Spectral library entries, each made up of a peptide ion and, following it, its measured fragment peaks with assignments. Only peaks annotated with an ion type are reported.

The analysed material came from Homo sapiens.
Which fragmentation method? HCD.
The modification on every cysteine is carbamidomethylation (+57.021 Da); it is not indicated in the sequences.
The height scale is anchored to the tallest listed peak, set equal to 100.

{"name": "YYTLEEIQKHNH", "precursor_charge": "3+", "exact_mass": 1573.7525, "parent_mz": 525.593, "masses": [101.071, 102.055, 110.072, 136.076, 156.077, 252.110, 270.120, 299.139, 327.135, 344.181, 407.179, 473.227, 509.249, 517.755, 518.249, 574.295, 616.312, 624.820, 646.309, 663.323, 706.350, 776.411, 905.451, 1016.488, 1034.496], "heights": [2, 8, 23, 100, 12, 2, 5, 32, 2, 2, 7, 2, 6, 6, 5, 8, 7, 16, 3, 2, 5, 5, 6, 2, 6], "label": ["imm Q", "imm E", "imm H", "imm Y", "y1", "y2-18", "y2", "a2", "b2", "int. TLE", "y3", "int. TLEE", "y8-17(2+)", "y8(2+)", "y4-17", "y9(2+)", "y10-17(2+)", "y10(2+)", "y5-17", "y5", "y11(2+)", "y6", "y7", "y8-18", "y8"]}
Reliability: 0.99

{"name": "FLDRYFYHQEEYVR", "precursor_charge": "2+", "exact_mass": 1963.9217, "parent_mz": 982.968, "masses": [136.076, 175.119, 233.165, 261.158, 437.250, 515.258, 566.290, 823.396, 960.463, 1123.524, 1242.606, 1270.592, 1433.637], "heights": [30, 100, 39, 22, 38, 18, 20, 29, 36, 36, 27, 39, 72], "label": ["imm Y", "y1", "a2", "b2", "y3", "b4-17", "y4", "y6", "y7", "y8", "a9", "b9", "y10"]}
Reliability: 0.99